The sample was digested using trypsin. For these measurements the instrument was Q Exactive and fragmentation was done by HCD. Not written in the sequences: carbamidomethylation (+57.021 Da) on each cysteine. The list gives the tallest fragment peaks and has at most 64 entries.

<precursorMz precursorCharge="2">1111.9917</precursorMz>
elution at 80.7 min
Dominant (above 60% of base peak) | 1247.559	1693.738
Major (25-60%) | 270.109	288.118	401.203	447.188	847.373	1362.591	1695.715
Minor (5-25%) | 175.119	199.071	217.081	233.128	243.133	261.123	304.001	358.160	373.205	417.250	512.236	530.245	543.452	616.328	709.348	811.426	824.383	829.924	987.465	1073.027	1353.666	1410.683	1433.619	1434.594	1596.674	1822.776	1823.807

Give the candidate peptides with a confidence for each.
DTALEPYADPYYDYEIER
Confidence: confident, 99%

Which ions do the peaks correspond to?
1247.56 y9+, 1693.74 y13+, 288.12 b3+, 270.11 b3-H2O+, 447.19 internal PYAD, 847.37 y13++, 401.20 b4+, 1362.59 y10+, 530.25 b5+, 709.35 y5+, 199.07 b2-H2O+, 1822.78 y14+, 243.13 internal LE, 1433.62 y11+, 261.12 internal PY, 233.13 internal PY-CO, 373.21 a4+, 175.12 y1+, 512.24 b5-H2O+, 1596.67 y12+, 417.25 y3+, 217.08 b2+, 824.38 y6+

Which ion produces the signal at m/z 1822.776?
For m/z 1822.776, the assignment is y14+: the last 14 residues (EPYADPYYDYEIER), charge 1+.

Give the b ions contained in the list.
b2, b3, b4 and b5.

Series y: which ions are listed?
y1, y3, y5, y6, y9, y10, y11, y12, y13 and y14.